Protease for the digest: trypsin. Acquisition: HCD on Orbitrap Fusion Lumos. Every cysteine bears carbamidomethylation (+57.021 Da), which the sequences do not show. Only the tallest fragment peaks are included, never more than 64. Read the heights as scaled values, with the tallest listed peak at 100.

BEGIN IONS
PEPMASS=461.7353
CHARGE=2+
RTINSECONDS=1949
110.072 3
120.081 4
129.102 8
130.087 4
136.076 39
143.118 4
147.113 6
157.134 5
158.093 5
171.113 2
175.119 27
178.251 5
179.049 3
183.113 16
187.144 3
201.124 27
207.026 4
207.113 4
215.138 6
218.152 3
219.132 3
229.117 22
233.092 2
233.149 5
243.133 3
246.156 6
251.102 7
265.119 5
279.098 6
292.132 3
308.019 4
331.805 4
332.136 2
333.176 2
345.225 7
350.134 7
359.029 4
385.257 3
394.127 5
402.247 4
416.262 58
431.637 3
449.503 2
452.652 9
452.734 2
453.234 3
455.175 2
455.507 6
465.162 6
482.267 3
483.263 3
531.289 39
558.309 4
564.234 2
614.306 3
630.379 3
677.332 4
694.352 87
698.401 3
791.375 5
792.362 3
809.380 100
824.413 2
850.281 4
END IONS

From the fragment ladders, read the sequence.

Precursor record: m/z 461.7353 | charge 2+ | neutral mass 921.456 Da.

For the y series, read from the C-terminus and start from water plus a proton (19.018):
y1 175.119: +156.101 = R
y2 246.156: +71.037 = A
y3 345.225: +99.069 = V
y4 416.262: +71.037 = A
y5 531.289: +115.027 = D
y6 694.352: +163.063 = Y
y7 809.380: +115.028 = D
Last y ion to whole peptide (MH+): 113.08 = L/I

Sequence matched: IDYDAVAR (theoretical mass 921.456 Da). The mass differences alone cannot distinguish L from I.

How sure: confident, 99%
Annotated peaks:
y1 175.119
y2 246.156
y3 345.225
y4 416.262
y5 531.289
y6 694.352
y7 809.380
b2 229.117
y1-17 158.093
y6-17 677.332
y7-18 791.375
a2 201.124
precursor-18^2+ 452.734
AV-28 internal 143.118
AV internal 171.113
DY-28 internal 251.102
DY internal 279.098
YDA internal 350.134
DYD internal 394.127
DYDA internal 465.162
imm. Y 136.076